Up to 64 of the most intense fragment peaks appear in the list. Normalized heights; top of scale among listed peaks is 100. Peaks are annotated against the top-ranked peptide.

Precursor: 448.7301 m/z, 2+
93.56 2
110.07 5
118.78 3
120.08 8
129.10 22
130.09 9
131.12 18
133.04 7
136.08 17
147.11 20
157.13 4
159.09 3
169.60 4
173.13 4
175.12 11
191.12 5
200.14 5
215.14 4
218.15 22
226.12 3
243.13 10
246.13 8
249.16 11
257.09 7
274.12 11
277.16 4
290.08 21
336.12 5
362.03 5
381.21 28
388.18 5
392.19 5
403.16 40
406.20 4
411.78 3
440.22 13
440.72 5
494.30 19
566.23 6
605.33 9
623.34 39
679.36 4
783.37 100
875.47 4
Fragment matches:
147.11	y1 +K
218.15	y2 +A
381.21	y3 +Y
494.30	y4 +L
623.34	y5 +E
783.37	y6 +C[Carbamidomethyl]
392.19	y6²⁺
274.12	b2 +LC[Carbamidomethyl]
403.16	b3 +E
129.10	y1-H2O
130.09	y1-NH3
200.14	y2-H2O
605.33	y5-H2O
246.13	a2
215.14	internal EL-CO
243.13	internal EL
249.16	internal LY-CO
277.16	internal LY
290.08	internal C[Carbamidomethyl]E
388.18	internal ELY-H2O
406.20	internal ELY
566.23	internal C[Carbamidomethyl]ELY
133.04	immonium C(cam)
136.08	immonium Y
Peptide call: LC[Carbamidomethyl]ELYAK
How sure: 0.50
Other possibilities: IC[Carbamidomethyl]ELYAK - 0.50

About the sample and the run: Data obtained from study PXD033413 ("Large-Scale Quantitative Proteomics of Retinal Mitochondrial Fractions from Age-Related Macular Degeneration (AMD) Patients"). Origin (species): Homo sapiens. Sample conditions: material: retinal pigment epithelium, organelle-enriched fraction; clinical group: early AMD (Minnesota Grading System stage 2). The sample was digested using trypsin. Spectra were acquired on Orbitrap Fusion Lumos.